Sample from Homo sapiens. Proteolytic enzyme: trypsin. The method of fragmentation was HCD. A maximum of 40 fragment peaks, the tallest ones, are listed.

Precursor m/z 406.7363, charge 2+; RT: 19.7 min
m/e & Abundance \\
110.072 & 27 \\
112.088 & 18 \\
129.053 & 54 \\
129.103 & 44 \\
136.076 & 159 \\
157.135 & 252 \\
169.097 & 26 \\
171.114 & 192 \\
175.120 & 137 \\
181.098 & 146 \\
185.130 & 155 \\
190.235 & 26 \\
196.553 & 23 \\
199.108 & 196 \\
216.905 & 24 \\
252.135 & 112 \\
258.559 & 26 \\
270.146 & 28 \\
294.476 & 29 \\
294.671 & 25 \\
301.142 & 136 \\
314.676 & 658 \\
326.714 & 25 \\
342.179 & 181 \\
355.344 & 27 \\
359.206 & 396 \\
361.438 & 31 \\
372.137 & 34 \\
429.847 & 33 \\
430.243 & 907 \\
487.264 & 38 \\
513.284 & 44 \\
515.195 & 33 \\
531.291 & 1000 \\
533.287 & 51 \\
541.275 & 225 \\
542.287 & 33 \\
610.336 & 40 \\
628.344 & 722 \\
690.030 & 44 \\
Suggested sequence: IAPTAPSR
Reliability: 0.99
Modifications: none
Elemental formula: C35H61N11O11
Error: +3.5 ppm
Share of listed intensity explained: 82%
Species: Homo sapiens
Order not fixed by the main ion series: I1-A2, P6-S7
Peak labels:
  175.120 y1
  359.206 y3
  430.243 y4
  531.291 y5
  628.344 y6
  314.676 y6^2
  185.130 b2
  342.179 y3-NH3
  513.284 y5-H2O
  610.336 y6-H2O
  157.135 a2
  169.097 internal AP
  171.114 internal PT-CO
  181.098 internal PT-H2O
  199.108 internal PT
  252.135 internal APT-H2O
  270.146 internal APT
  112.088 R-NH3 immonium